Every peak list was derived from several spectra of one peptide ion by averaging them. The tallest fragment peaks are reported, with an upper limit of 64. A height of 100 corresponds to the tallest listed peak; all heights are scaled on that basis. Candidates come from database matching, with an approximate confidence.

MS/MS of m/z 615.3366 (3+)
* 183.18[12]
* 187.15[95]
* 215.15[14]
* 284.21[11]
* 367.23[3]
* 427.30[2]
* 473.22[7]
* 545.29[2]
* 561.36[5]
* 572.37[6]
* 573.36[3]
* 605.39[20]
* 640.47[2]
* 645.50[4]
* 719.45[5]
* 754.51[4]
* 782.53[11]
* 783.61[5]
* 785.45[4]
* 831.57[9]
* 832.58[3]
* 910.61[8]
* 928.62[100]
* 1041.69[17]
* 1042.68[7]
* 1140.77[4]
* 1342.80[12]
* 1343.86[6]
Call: TIWTSDVIPLIASYHK
Estimated confidence: 99%
Mods: none
Bonds covered: 8 of 15
Stretches of unproven order: T1-I2, W3-T4, S5-D6, A12-Y14, H15-K16
Annotation: 284.21 is y(2)+, 605.39 is y(5)+, 831.57 is y(7)+, 928.62 is y(8)+, 1041.69 is y(9)+, 1140.77 is y(10)+, 1342.80 is y(12)+, 215.15 is b(2)+, 910.61 is y(8)-H2O+, 572.37 is b(5)-NH3+, 785.45 is b(7)-H2O+, 187.15 is a(2)+, 561.36 is a(5)+, 573.36 is b(5)-NH3+ isotope, 832.58 is y(7)+ isotope, 1042.68 is y(9)+ isotope, 1343.86 is y(12)+ isotope

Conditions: The origin of the sample is Zea mays. The technique used to fragment the peptides was HCD. Fragment m/z values are accurate only to about 0.5.